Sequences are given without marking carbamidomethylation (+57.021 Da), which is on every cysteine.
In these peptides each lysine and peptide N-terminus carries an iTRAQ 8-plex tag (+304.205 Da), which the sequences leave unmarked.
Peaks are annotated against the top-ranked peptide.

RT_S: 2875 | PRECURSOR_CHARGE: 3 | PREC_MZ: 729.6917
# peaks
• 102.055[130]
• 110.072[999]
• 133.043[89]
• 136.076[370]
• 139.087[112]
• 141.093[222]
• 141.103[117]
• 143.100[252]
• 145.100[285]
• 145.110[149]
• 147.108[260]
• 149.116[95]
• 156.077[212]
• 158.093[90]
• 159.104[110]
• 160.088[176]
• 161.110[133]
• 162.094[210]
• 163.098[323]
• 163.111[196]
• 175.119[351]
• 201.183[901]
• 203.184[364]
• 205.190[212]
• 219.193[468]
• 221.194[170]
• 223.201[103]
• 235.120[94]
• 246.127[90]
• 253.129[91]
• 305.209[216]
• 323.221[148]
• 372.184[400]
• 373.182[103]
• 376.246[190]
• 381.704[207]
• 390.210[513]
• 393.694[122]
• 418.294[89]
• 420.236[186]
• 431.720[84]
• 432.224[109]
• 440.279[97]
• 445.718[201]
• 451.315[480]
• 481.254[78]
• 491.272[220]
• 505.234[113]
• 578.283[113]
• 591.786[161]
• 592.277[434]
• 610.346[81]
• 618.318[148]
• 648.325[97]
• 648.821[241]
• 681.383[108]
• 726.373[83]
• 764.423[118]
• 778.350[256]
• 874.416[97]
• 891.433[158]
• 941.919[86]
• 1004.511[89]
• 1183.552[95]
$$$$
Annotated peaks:
175.119: y(1) +R
390.210: y(3) +NT
505.234: y(4) +D
618.318: y(5) +L
778.350: y(6) +C
1004.511: y(8) +LL
376.246: b(1) +A
491.272: b(2) +D
381.704: b(4)++ +RD
891.433: b(5) +Q[Deamidated]
1183.552: b(7) +YE
592.277: b(7)++
648.821: b(8)++ +L
158.093: y(1)-NH3
373.182: y(3)-NH3
874.416: b(5)-NH3
102.055: imm. E
133.043: imm. C(cam)
136.076: imm. Y
305.209: cleaved tag
Proposed peptide: ADRDQ[Deamidated]YELLCLDNTR
Estimated probability: 60%
Could also be: ADRDQYELLCLDNTR selected as M+1 (confidence 10%)
Observed mass: 2186.053 Da

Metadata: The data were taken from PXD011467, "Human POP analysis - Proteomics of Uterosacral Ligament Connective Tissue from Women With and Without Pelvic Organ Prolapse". The sample originates from Homo sapiens. Conditions of this sample: material: uterosacral ligament connective tissue. The sample was digested using trypsin. These spectra were measured on Q Exactive.